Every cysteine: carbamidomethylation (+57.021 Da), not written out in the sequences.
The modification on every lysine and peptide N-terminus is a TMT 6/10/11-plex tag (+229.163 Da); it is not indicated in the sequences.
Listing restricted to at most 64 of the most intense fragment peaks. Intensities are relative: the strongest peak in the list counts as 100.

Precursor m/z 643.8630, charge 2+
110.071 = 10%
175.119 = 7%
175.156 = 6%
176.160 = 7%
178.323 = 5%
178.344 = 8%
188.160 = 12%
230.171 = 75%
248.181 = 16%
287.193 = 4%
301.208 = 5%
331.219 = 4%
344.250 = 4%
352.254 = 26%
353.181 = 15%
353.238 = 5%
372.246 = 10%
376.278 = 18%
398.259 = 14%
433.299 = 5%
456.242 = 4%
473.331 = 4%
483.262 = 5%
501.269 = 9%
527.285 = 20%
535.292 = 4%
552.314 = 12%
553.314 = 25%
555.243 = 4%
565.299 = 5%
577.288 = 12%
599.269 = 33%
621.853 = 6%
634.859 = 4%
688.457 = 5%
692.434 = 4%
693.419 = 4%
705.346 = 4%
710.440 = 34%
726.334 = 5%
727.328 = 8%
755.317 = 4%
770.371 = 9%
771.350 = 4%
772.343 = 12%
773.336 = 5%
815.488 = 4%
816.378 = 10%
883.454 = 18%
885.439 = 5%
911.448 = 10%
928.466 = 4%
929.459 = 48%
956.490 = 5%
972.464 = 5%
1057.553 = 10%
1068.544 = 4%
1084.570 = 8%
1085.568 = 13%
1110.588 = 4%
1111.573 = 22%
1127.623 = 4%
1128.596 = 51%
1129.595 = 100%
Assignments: 376.278 -> y_1 | 688.457 -> y_4 | 331.219 -> b_1 | 599.269 -> b_3 | 727.328 -> b_4 | 911.448 -> b_6 | 883.454 -> a_6 | 634.859 -> precursor-H2O++ | 230.171 -> cleaved tag
Best match: TMDQALK plus a sodium ion in place of a proton (+21.982 Da), site not determined [0.30]

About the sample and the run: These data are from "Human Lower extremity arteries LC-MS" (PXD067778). Species sampled: Homo sapiens. Experimental condition: material: lower extremity artery. Digestion: trypsin. Spectra from TripleTOF 5600, fragmentation method HCD.